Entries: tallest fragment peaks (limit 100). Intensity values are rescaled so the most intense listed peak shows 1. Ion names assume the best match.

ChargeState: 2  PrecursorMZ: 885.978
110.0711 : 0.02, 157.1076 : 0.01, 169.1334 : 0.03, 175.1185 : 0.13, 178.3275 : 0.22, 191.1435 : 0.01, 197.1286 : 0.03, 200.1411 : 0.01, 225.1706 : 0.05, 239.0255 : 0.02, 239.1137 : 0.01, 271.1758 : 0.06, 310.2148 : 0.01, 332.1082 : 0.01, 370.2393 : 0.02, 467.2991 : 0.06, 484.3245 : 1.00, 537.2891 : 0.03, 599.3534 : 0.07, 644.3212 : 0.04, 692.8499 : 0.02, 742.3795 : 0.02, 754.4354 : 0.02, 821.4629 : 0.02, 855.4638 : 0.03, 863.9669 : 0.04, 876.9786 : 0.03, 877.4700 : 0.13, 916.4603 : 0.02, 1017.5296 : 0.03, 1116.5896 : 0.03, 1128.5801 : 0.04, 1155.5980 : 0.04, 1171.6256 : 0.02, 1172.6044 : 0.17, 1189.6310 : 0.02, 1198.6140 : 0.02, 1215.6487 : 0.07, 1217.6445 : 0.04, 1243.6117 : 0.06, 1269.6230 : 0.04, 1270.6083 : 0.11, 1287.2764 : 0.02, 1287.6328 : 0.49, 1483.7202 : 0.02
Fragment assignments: Imm-H (110.0711), y1-H2O (157.1076), internal-PV-CO (169.1334), y1 (175.1185), internal-PV (197.1286), internal-HT (239.1137), y2-NH3 (271.1758), internal-PVI (310.2148), internal-TDD (332.1082), y4-NH3 (467.2991), y4 (484.3245), b4-NH3 (537.2891), y5 (599.3534), b11++ (644.3212), b12++ (692.8499), b13++ (742.3795), b6 (754.4354), parent-H2O++ (876.9786), parent-NH3++ (877.4700), y9 (1017.5296), y10 (1116.5896), b10 (1172.6044), y11 (1217.6445), b11-H2O (1269.6230), b11-NH3 (1270.6083), b11 (1287.6328)
Plausible peptides: {"RIFHTVTTTDDPVIR": "99%"}
Chemical formula: C78H127N23O24
Monoisotopic mass: 1769.9424 Da
Matched intensity: 78%
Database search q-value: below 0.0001
Neutral mass: 1769.941 Da

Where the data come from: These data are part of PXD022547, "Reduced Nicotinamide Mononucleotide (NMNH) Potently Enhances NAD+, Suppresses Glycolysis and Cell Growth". Organism: Homo sapiens. Experimental condition: material: cultured cells. The peptides come from proteins digested with trypsin. Setup: Orbitrap Fusion Lumos, HCD.